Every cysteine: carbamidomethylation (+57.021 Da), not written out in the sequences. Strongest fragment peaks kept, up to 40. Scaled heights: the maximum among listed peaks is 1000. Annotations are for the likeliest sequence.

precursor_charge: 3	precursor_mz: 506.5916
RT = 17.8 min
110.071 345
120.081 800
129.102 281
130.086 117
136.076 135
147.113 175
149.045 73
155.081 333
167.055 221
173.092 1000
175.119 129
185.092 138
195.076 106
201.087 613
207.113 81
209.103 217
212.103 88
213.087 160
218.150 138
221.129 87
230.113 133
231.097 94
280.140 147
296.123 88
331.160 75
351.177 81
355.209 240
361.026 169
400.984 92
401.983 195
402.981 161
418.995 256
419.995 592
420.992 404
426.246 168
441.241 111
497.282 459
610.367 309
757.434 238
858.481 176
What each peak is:
  147.113 y1
  218.150 y2
  355.209 y3
  426.246 y4
  497.282 y5
  610.367 y6
  757.434 y7
  858.481 y8
  201.087 b2
  129.102 y1-H2O
  130.086 y1-NH3
  173.092 a2
  209.103 internal AH
  212.103 internal TQ-H2O
  213.087 internal ET-H2O
  230.113 internal TQ
  231.097 internal ET
  280.140 internal AAH
  331.160 internal TTQ
  351.177 internal AAHA
  110.071 immonium H
  120.081 immonium F
Proposed sequence: AEETTQTFIAAHAK (secure, 99%)
Chemical formula: C66H104N18O23
Calculated monoisotopic mass: 1516.7522 Da
Intensity explained: 64%
Cleavages seen: 9 of 13
Order taken from the database: A1-E2, E3-Q6

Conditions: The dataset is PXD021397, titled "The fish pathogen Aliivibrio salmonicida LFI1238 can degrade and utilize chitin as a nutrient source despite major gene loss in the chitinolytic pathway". The origin of the sample is Aliivibrio salmonicida LFI1238. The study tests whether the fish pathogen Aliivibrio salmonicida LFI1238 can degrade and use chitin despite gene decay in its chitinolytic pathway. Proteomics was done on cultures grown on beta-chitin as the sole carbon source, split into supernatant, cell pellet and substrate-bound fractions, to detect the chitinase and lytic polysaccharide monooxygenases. Sample conditions: strain: LFI1238; medium: minimal medium with 1% beta-chitin as sole carbon source; time: mid-exponential phase. Enzyme: trypsin. Instrument used: Q Exactive. Fragmentation used: HCD.